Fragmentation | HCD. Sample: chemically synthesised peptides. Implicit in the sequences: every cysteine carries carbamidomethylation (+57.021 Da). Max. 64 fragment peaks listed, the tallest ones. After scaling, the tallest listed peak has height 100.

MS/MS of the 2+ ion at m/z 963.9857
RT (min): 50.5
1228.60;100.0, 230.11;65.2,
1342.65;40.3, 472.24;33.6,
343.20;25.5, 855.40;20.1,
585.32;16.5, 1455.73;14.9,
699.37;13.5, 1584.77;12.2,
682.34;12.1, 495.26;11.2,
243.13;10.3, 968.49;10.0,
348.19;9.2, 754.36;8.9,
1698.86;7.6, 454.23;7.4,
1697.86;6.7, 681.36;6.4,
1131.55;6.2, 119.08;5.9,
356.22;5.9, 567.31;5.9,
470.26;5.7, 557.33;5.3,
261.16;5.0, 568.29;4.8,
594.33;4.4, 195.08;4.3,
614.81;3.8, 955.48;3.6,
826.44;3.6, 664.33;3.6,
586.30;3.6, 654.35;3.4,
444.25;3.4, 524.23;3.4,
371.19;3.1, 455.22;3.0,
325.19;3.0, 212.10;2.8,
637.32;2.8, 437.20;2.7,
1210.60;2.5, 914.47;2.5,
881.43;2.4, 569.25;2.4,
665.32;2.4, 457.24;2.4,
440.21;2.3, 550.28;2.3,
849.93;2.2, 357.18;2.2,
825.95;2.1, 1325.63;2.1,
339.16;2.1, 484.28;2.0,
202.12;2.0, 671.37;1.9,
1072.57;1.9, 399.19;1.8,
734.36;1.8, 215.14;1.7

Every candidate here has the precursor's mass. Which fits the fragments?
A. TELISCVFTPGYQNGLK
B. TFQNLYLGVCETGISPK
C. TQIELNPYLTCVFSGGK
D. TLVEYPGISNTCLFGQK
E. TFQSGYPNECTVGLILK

Answer: C, TQIELNPYLTCVFSGGK.

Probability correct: 0.99
Matched peaks:
- 1228.60: y11
- 230.11: b2
- 1342.65: y12
- 472.24: b4
- 343.20: b3
- 855.40: y8
- 585.32: b5
- 1455.73: y13
- 699.37: b6
- 1584.77: y14
- 682.34: b6-NH3
- 495.26: y5
- 243.13: int IE
- 968.49: y9
- 348.19: y4
- 754.36: y7
- 1698.86: y15 iso1
- 454.23: b4-H2O
- 1697.86: y15
- 681.36: b6-H2O
- 1131.55: y10
- 356.22: int IEL
- 567.31: b5-H2O
- 470.26: int IELN
- 557.33: a5
- 261.16: y3
- 568.29: b5-NH3
- 594.33: y6
- 614.81: y11++
- 955.48: precursor-NH3++
- 444.25: a4
- 371.19: int QIE
- 455.22: b4-NH3
- 325.19: b3-H2O
- 212.10: b2-H2O
- 1210.60: y11-H2O
- 357.18: int ELN
- 1325.63: y12-NH3
- 339.16: int ELN-H2O
- 484.28: int QIEL
- 202.12: a2
- 671.37: a6
- 1072.57: b9
- 734.36: int PYLTCV
- 215.14: int LT